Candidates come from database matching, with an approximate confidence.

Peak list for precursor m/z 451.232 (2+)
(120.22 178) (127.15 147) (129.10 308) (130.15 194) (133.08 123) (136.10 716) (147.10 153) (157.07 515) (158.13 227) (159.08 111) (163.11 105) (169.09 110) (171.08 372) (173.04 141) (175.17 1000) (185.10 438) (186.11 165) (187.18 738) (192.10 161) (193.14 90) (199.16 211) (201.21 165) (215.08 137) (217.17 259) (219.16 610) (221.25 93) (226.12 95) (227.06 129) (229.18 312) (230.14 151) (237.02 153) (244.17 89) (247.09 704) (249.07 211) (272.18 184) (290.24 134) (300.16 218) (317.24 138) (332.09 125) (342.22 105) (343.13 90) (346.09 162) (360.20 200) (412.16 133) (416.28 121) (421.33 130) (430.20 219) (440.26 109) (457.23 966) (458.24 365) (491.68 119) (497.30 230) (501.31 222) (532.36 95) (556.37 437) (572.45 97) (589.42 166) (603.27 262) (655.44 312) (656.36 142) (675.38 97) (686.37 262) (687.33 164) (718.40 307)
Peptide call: DMVVPAGGR
Estimated confidence: 99%
Modified residues: none; Calculated monoisotopic mass: 900.4487 Da; Protein: NAD kinase (ppnK, I7FN33); Species: Mycolicibacterium smegmatis; Observed mass: 900.449 Da; Order taken from the database: D1-M2, A6-G8
Assigned peaks:
| m/z | ion |
|---|---|
| 157.07 | y1-H2O |
| 175.17 | y1 |
| 219.16 | a2 |
| 229.18 | y5++ or b2-H2O |
| 247.09 | b2 |
| 272.18 | y3-NH3 |
| 346.09 | b3 |
| 360.20 | y4 |
| 440.26 | y5-NH3 |
| 457.23 | y5 |
| 458.24 | y5 isotope |
| 556.37 | y6 |
| 655.44 | y7 |
| 656.36 | y7 isotope |

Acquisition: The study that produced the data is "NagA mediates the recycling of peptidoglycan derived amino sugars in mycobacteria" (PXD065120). Source organism: Mycolicibacterium smegmatis. Sample conditions: material: whole cells; medium: Middlebrook 7H9; time: mid-exponential phase (OD600 0.8); genotype: nagA deletion mutant. Protease for the digest: trypsin. What were the spectra measured on? Orbitrap Fusion. Fragments were measured at unit resolution, so match them within 0.5 m/z.